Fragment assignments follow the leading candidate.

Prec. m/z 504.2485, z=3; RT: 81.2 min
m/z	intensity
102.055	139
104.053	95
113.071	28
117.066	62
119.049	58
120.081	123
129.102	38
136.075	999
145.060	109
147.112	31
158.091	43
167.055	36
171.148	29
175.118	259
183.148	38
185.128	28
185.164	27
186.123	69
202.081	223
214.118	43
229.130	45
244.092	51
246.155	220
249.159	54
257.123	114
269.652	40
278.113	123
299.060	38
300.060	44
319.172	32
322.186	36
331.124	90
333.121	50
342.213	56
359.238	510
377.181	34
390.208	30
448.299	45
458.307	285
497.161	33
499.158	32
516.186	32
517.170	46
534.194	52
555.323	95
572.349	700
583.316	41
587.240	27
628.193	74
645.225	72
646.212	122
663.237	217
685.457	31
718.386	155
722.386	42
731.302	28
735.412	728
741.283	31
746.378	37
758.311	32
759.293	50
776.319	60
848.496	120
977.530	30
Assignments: 102.055 Imm-E | 104.053 Imm-M | 117.066 a2 | 136.075 Imm-Y | 145.060 b2 | 158.091 y1-NH3 | 175.118 y1 | 185.128 int(LA) | 186.123 int(NV-CO) | 202.081 b3 | 214.118 int(NV) | 229.130 y2-NH3 | 244.092 int(NE) | 246.155 y2 | 278.113 int(YN) | 331.124 int(SNE) | 333.121 b4 | 342.213 y3-NH3 | 359.238 y3 | 377.181 int(YNV) | 458.307 y4 | 516.186 b6-H2O | 517.170 b6-NH3 | 534.194 b6 | 555.323 y5-NH3 | 572.349 y5 | 645.225 b7-H2O | 646.212 b7-NH3 | 663.237 b7 | 718.386 y6-NH3 | 735.412 y6 | 758.311 b8-H2O | 759.293 b8-NH3 | 776.319 b8 | 848.496 y7 | 977.530 y8
Sequence: SGGMSNELYNVLAR (99%)
Modifications: none
Elemental formula: C63H103N19O22S
Monoisotopic mass: 1509.7246 Da
Share of listed intensity explained: 83%
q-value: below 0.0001
Measured neutral mass: 1509.724 Da
Residues the ladder does not order: S1-G2, S5-N6

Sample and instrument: The biological source of the sample is Marchantia polymorpha. Recorded for this sample: run type: fraction series; material: thallus with rhizoids; pooled conditions: Tak-1, Tak-2, Mpfer-1, Mpmri-1; extract: strong cation exchange fractionation; fraction: SCX fraction 8. Digestion: trypsin. How were the spectra acquired? On Q Exactive Plus, using HCD.